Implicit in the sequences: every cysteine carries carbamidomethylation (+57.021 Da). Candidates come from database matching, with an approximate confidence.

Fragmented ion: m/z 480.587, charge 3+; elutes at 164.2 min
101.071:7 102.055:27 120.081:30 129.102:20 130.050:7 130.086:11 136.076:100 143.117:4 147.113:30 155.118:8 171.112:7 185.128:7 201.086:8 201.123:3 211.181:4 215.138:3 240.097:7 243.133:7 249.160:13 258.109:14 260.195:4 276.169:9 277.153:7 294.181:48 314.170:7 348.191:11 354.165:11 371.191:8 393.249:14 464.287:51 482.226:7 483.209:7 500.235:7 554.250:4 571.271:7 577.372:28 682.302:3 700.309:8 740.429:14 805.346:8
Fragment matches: 147.113 is y_1, 294.181 is y_2, 393.249 is y_3, 464.287 is y_4, 577.372 is y_5, 740.429 is y_6, 258.109 is b_2, 371.191 is b_3, 500.235 is b_4, 571.271 is b_5, 700.309 is b_6, 129.102 is y_1-H2O, 130.086 is y_1-NH3, 276.169 is y_2-H2O, 277.153 is y_2-NH3, 240.097 is b_2-H2O, 354.165 is b_3-NH3, 482.226 is b_4-H2O, 483.209 is b_4-NH3, 554.250 is b_5-NH3, 682.302 is b_6-H2O, 101.071 is a_1, 143.117 is internal AV-CO, 171.112 is internal AV, 185.128 is internal LA, 201.086 is internal EA, 215.138 is internal EL-CO, 243.133 is internal EL, 314.170 is internal LEA, 348.191 is internal YLA, 102.055 is E immonium, 120.081 is F immonium, 136.076 is Y immonium
Sequence: QELEAEYLAVFK (prob. 99%)
Modified residues: none
Formula: C67H102N14O21
Monoisotopic mass: 1438.7344 Da
Bond coverage: 10 of 11
Source protein: Sorting nexin-5 (SNX5, Q9Y5X3)
Position in protein: 126-137
Species: Homo sapiens
Measured neutral mass: 1438.739 Da

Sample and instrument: Origin (species): Homo sapiens. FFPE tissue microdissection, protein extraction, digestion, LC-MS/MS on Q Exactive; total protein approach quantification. Experimental condition: material: colorectal tissue, microdissected cells (FFPE); clinical group: adenoma. Proteolysis: trypsin. Fragmented by HCD.